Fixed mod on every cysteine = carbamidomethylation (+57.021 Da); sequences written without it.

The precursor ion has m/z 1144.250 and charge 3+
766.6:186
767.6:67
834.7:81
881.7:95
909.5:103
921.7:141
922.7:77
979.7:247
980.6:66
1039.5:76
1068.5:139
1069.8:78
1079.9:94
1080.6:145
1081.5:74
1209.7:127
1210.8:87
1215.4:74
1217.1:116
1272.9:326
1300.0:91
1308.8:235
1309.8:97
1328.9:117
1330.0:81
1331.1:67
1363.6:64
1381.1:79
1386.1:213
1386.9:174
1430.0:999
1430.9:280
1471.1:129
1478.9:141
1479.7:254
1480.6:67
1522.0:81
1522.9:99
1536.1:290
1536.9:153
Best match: CTVLVSNLNADSIDEDKLFNLFSLYGNIVR via the M+1 peak
Confidence in the match: possible, 60%
Next best: CTVLVSNLNADSIDEDKLFN(deam)LFSLYGNIVR [unlikely, 10%]; CTVLVSNLN(deam)ADSIDEDKLFNLFSLYGNIVR [unlikely, 10%]
Neutral mass: 3429.728 Da (M+1 peak)
Annotated peaks, assuming the first: 834.7 (y7), 921.7 (y8), 922.7 (y8 M+1), 1068.5 (y9), 1215.4 (y21^2+), 1328.9 (y23^2+), 1386.1 (y24^2+), 1478.9 (y26^2+)

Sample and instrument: Source species: Arabidopsis thaliana. Digestion protease: trypsin. Instrument of acquisition: LTQ Orbitrap Velos. Fragment m/z values are accurate only to about 0.5.